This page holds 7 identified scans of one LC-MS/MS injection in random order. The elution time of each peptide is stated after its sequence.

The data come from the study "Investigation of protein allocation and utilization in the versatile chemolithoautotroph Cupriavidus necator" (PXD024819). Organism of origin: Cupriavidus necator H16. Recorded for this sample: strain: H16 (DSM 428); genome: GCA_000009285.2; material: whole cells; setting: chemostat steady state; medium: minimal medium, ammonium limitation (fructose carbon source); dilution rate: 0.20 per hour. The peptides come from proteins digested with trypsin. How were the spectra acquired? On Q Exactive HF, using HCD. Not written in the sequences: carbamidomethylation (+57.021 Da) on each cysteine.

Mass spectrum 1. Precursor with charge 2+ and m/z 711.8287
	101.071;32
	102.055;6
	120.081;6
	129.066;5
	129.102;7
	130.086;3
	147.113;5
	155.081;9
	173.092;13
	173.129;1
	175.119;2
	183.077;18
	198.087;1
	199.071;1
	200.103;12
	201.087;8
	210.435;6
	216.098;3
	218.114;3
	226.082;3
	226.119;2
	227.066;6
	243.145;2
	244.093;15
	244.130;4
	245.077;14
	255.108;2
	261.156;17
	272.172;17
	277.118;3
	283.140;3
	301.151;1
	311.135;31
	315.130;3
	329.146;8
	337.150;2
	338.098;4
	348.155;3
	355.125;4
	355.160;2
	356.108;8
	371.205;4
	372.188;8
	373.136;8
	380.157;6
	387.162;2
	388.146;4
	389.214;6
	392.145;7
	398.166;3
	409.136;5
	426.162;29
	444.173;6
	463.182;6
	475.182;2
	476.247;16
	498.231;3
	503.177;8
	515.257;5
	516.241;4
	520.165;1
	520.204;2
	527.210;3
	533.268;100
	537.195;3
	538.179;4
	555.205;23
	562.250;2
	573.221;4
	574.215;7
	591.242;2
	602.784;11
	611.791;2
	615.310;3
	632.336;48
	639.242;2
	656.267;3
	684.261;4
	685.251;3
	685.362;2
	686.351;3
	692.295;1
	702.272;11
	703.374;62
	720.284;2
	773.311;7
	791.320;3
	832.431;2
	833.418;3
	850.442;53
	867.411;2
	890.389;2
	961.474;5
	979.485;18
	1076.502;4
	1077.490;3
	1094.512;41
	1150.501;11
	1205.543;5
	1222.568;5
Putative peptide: EAQDEFAVGSQNK
Confidence: 99%
Lower-ranked matches: none in contention
Peak annotations:
- Q immonium, 101.071
- a1, 102.055
- F immonium, 120.081
- y1-H2O, 129.102
- y1-NH3, 130.086
- y1, 147.113
- a2, 173.092
- b2-H2O, 183.077
- internal SQ-H2O, 198.087
- internal AQ, 200.103
- b2, 201.087
- internal SQ, 216.098
- internal DE-H2O, 227.066
- y2-H2O, 243.145
- internal QD, 244.093
- y2-NH3, 244.130
- internal DE, 245.077
- y2, 261.156
- internal EF, 277.118
- a3, 301.151
- b3-H2O, 311.135
- internal AQD, 315.130
- b3, 329.146
- internal EFA, 348.155
- internal QDE-H2O, 355.125
- y3-H2O, 371.205
- y3-NH3, 372.188
- internal QDE, 373.136
- internal GSQN, 387.162
- y3, 389.214
- internal DEF, 392.145
- b4-H2O, 426.162
- b4, 444.173
- internal DEFA, 463.182
- y4, 476.247
- y5-H2O, 515.257
- y5-NH3, 516.241
- internal QDEF, 520.204
- y5, 533.268
- b5-H2O, 555.205
- b5, 573.221
- y11-H2O(2+), 602.784
- y11(2+), 611.791
- y6-NH3, 615.310
- y6, 632.336
- y7-H2O, 685.362
- y7-NH3, 686.351
- b6-H2O, 702.272
- y7, 703.374
- b6, 720.284
- b7-H2O, 773.311
- b7, 791.320
- y8-H2O, 832.431
- y8-NH3, 833.418
- y8, 850.442
- b8, 890.389
- y9-H2O, 961.474
- y9, 979.485
- y10-H2O, 1076.502
- y10-NH3, 1077.490
- y10, 1094.512
- y11-NH3, 1205.543
- y11, 1222.568
RT: 26.1 min

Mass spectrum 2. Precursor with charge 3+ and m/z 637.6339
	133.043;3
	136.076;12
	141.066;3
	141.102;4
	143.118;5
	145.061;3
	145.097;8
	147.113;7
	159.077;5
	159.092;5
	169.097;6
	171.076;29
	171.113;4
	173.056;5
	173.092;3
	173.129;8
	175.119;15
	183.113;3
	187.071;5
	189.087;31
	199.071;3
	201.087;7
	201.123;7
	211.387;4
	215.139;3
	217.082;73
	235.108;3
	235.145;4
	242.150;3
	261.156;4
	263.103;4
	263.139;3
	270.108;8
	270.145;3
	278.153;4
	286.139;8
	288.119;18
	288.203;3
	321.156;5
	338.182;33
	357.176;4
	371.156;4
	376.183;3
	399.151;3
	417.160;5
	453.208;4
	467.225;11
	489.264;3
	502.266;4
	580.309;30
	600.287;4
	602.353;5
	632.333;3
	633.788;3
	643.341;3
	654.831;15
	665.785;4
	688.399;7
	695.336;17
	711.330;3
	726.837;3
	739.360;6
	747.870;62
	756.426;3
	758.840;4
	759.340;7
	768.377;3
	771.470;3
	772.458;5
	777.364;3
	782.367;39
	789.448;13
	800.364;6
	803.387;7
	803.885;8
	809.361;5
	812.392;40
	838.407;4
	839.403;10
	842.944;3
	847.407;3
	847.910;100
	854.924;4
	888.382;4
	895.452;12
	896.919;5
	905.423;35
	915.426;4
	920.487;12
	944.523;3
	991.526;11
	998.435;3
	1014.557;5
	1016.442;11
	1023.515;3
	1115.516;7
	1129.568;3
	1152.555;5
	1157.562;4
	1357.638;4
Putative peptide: TDAEWREQLSDIEYR
Confidence: 99%
Lower-ranked matches: none in contention
Peak annotations:
- Y immonium, 136.076
- internal DA-CO, 159.077
- W immonium, 159.092
- internal AE-CO, 173.092
- internal LS-CO, 173.129
- y1, 175.119
- internal LS-H2O, 183.113
- internal DA, 187.071
- a2, 189.087
- b2-H2O, 199.071
- internal AE, 201.087
- internal LS, 201.123
- b2, 217.082
- internal QL, 242.150
- b3-H2O, 270.108
- b3, 288.119
- y2-NH3, 321.156
- y2, 338.182
- b4-H2O, 399.151
- b4, 417.160
- y3, 467.225
- y4, 580.309
- internal WREQ, 600.287
- y10(2+), 654.831
- y5, 695.336
- y11-NH3(2+), 739.360
- y11(2+), 747.870
- b6, 759.340
- y6, 782.367
- y12-H2O(2+), 803.387
- y12-NH3(2+), 803.885
- y12(2+), 812.392
- y13-NH3(2+), 839.403
- y13(2+), 847.910
- b7, 888.382
- y7, 895.452
- y14(2+), 905.423
- b8-H2O, 998.435
- b8, 1016.442
- y8, 1023.515
- y9, 1152.555
RT: 40.8 min

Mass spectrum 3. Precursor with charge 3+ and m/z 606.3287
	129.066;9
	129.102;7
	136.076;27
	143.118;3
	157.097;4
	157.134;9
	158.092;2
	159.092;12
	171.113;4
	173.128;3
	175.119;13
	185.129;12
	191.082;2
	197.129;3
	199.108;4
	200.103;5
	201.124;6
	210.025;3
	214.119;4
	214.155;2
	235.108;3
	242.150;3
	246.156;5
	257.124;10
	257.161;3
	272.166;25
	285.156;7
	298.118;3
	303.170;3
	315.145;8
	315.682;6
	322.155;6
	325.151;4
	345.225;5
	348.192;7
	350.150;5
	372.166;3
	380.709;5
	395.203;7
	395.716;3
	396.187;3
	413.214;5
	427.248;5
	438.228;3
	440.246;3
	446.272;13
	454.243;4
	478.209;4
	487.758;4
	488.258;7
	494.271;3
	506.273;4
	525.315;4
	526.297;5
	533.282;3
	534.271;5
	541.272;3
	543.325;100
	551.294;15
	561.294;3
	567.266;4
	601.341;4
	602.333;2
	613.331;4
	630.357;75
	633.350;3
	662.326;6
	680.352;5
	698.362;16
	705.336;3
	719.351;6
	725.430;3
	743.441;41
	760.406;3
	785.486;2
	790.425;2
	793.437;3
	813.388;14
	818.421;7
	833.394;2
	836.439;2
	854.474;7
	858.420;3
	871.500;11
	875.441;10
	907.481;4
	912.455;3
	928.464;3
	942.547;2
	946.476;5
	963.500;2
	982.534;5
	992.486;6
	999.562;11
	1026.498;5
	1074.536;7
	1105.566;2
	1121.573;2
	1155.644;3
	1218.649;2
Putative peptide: LAYWQGVGAQLSPTVAR
Confidence: 99%
Lower-ranked matches: none in contention
Peak annotations:
- internal GA, 129.066
- internal GV-CO, 129.102
- Y immonium, 136.076
- internal VA-CO, 143.118
- internal GV, 157.097
- a2, 157.134
- y1-NH3, 158.092
- W immonium, 159.092
- internal VA, 171.113
- internal LS-CO, 173.128
- y1, 175.119
- b2, 185.129
- internal PT, 199.108
- internal AQ, 200.103
- internal LS, 201.124
- internal GVG, 214.119
- internal QL-CO, 214.155
- internal AY, 235.108
- internal QL, 242.150
- y2, 246.156
- internal GAQ, 257.124
- y5(2+), 272.166
- internal QGV, 285.156
- internal WQ, 315.145
- y6(2+), 315.682
- internal YW-CO, 322.155
- y3, 345.225
- b3, 348.192
- internal YW, 350.150
- internal WQG, 372.166
- y8-H2O(2+), 427.248
- y4, 446.272
- internal YWQ, 478.209
- a4, 506.273
- y5-H2O, 525.315
- y5-NH3, 526.297
- b4, 534.271
- y5, 543.325
- y6-NH3, 613.331
- y6, 630.357
- y13-H2O(2+), 633.350
- b5, 662.326
- b6, 719.351
- y7-H2O, 725.430
- y7, 743.441
- a7, 790.425
- b7, 818.421
- y8-NH3, 854.474
- b8-NH3, 858.420
- y8, 871.500
- b8, 875.441
- b9-H2O, 928.464
- b9, 946.476
- y10-NH3, 982.534
- y10, 999.562
- b10, 1074.536
- y12, 1155.644
RT: 49.3 min

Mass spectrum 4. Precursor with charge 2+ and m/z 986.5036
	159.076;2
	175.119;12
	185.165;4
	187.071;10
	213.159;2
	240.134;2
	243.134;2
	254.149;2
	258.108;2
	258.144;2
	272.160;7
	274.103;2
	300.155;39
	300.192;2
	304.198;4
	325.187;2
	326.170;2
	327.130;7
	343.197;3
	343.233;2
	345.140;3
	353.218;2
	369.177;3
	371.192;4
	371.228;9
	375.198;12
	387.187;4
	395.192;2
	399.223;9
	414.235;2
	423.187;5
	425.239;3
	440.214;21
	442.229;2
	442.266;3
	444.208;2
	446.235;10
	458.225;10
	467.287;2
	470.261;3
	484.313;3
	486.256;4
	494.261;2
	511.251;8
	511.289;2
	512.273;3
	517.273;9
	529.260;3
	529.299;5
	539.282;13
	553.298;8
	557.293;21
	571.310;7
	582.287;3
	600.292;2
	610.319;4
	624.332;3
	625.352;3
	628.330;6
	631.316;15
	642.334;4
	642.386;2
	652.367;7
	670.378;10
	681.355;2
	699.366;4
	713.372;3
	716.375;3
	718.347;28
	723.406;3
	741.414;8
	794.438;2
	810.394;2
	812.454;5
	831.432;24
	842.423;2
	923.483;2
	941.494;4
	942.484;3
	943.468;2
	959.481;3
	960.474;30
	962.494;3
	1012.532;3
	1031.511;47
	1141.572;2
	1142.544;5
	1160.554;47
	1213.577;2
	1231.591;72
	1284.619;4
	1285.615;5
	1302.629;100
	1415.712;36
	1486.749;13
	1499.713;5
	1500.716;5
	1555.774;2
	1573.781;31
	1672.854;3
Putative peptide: GELVSAIAAEAELSNAAAER
Confidence: 99%
Lower-ranked matches: none in contention
Peak annotations:
- a2, 159.076
- y1, 175.119
- internal LV-CO, 185.165
- b2, 187.071
- internal LV, 213.159
- internal VSA-H2O, 240.134
- internal EL, 243.134
- internal VSA, 258.144
- a3, 272.160
- b3, 300.155
- internal LVS, 300.192
- internal SAIA, 343.197
- a4, 371.228
- y3, 375.198
- b4, 399.223
- internal ELSN, 444.208
- y4, 446.235
- b5, 486.256
- y5, 517.273
- a6, 529.299
- b6-H2O, 539.282
- b6, 557.293
- y6, 631.316
- a7, 642.386
- b7-H2O, 652.367
- b7, 670.378
- y7, 718.347
- b8-H2O, 723.406
- b8, 741.414
- b9-H2O, 794.438
- b9, 812.454
- y8, 831.432
- b10-H2O, 923.483
- b10, 941.494
- y9, 960.474
- b11, 1012.532
- y10, 1031.511
- b12, 1141.572
- y11-H2O, 1142.544
- y11, 1160.554
- y12-H2O, 1213.577
- y12, 1231.591
- y13-H2O, 1284.619
- y13-H2O iso1, 1285.615
- y13, 1302.629
- y14, 1415.712
- y15, 1486.749
- y16-H2O, 1555.774
- y16, 1573.781
- y17, 1672.854
RT: 52.7 min

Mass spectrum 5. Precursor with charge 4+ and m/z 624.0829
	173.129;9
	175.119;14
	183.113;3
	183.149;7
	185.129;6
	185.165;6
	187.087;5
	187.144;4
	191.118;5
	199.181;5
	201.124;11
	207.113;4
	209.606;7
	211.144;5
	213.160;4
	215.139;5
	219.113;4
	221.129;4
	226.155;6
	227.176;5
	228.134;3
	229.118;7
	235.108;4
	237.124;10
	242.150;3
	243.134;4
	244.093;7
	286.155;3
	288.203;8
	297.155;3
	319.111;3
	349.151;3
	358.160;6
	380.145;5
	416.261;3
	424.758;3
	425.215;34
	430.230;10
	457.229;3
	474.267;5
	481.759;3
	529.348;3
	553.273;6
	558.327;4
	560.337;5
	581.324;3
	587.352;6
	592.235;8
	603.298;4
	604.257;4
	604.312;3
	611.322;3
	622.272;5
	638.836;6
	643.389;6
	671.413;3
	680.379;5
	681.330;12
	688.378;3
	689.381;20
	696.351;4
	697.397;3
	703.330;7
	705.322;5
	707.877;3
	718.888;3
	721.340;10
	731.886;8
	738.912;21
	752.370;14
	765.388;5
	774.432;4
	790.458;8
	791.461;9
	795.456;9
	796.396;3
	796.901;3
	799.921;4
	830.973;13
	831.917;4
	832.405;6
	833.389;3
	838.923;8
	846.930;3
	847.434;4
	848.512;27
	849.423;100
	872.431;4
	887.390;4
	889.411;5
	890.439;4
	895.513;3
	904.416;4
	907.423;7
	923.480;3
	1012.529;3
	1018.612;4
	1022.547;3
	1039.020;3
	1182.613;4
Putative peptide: DQSFNLQALVEETGLPKPTLHR
Confidence: 99%
Lower-ranked matches: none in contention
Peak annotations:
- y1, 175.119
- b2, 244.093
- internal SFN, 349.151
- internal VEE, 358.160
- y7(2+), 424.758
- y10(2+), 560.337
- b5, 592.235
- y12-H2O(2+), 680.379
- y12(2+), 689.381
- b6, 705.322
- y13(2+), 738.912
- y14(2+), 795.456
- y15(2+), 830.973
- y7, 848.512
- b8-NH3, 887.390
- b8, 904.416
- y9, 1018.612
RT: 55.5 min

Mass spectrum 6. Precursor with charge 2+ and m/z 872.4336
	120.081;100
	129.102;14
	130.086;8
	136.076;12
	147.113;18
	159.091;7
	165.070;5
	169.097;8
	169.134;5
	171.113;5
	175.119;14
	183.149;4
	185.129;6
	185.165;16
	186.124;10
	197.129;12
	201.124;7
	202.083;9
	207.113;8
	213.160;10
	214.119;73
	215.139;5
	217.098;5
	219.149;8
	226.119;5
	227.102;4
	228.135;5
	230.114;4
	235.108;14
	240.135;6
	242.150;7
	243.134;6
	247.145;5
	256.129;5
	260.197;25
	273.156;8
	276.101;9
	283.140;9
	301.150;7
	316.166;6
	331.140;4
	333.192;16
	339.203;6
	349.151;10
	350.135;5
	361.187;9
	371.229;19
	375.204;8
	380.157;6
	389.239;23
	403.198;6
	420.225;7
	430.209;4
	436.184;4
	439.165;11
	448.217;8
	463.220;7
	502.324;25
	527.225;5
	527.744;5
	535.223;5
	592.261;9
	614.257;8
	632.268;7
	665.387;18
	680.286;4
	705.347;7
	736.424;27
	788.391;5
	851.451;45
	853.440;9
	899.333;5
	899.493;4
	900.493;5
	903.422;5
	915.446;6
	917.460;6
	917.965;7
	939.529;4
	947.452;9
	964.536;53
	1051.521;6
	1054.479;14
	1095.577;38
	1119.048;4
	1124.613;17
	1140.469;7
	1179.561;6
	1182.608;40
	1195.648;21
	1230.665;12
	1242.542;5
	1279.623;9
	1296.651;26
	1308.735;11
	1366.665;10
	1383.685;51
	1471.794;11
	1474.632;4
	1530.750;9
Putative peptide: GGVFSNSMIDAYIELK
Confidence: 99%
Lower-ranked matches: none in contention
Peak annotations:
- F immonium, 120.081
- y1-H2O, 129.102
- y1-NH3, 130.086
- Y immonium, 136.076
- y1, 147.113
- a3, 186.124
- internal SN, 202.083
- internal FS-CO, 207.113
- b3, 214.119
- internal IE-CO, 215.139
- internal FS-H2O, 217.098
- internal VF-CO, 219.149
- internal FS, 235.108
- internal IE, 243.134
- internal VF, 247.145
- y2, 260.197
- internal FSN-H2O, 331.140
- a4, 333.192
- internal FSN, 349.151
- internal DAY, 350.135
- b4, 361.187
- y3-H2O, 371.229
- y3, 389.239
- a5, 420.225
- b5-H2O, 430.209
- internal FSNS, 436.184
- b5, 448.217
- internal IDAY, 463.220
- y4, 502.324
- b7-NH3, 632.268
- y5, 665.387
- y6, 736.424
- y7, 851.451
- y8, 964.536
- y9, 1095.577
- y10, 1182.608
- b12, 1242.542
- y11-NH3, 1279.623
- y11, 1296.651
- y12-NH3, 1366.665
- y12, 1383.685
- y13, 1530.750
RT: 61.4 min

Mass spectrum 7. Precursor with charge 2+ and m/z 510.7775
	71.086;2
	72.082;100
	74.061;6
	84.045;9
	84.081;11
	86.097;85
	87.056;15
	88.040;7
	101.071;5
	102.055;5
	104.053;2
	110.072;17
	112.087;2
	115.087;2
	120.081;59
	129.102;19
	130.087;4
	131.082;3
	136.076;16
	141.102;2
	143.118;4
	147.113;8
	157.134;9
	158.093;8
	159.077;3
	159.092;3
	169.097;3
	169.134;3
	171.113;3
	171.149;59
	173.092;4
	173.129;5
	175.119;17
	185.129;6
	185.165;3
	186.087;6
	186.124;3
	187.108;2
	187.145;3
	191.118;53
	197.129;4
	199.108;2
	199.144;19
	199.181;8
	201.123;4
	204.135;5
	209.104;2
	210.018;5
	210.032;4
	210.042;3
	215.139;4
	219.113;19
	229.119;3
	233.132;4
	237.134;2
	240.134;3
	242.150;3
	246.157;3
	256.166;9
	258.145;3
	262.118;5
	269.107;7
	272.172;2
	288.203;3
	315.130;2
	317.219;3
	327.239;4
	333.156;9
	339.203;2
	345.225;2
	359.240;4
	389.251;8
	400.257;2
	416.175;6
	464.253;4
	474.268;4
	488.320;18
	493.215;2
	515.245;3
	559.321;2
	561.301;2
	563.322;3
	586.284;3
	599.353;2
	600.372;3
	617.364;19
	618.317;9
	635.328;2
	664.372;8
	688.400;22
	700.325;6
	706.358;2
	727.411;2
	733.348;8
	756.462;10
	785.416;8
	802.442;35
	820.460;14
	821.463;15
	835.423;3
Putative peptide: AFNAEVTLR
Confidence: 99%
Lower-ranked matches: none in contention
Peak annotations:
- V immonium, 72.082
- T immonium, 74.061
- E-H2O immonium, 84.045
- L/I immonium, 86.097
- N immonium, 87.056
- E immonium, 102.055
- R-NH3 immonium, 112.087
- F immonium, 120.081
- y1-NH3, 158.093
- internal VT-CO, 173.129
- y1, 175.119
- internal NA, 186.087
- internal TL-CO, 187.145
- a2, 191.118
- internal TL-H2O, 197.129
- internal VT, 201.123
- internal TL, 215.139
- b2, 219.113
- internal EV, 229.119
- internal FN, 262.118
- y2, 288.203
- internal NAE, 315.130
- b3, 333.156
- y3, 389.251
- y4, 488.320
- y5-H2O, 599.353
- y5, 617.364
- y6, 688.400
- b7, 733.348
- y7-NH3, 785.416
- y7, 802.442
Probable co-eluting peptide: VVGVTVM[+15.9949]IGK (2+, m/z 509.80): y1 147.113, b2 199.144, y2 204.135, b3 256.166, y3 317.219, y4 464.253, y5 563.322, y6 664.372, y8 820.460
RT: 35.2 min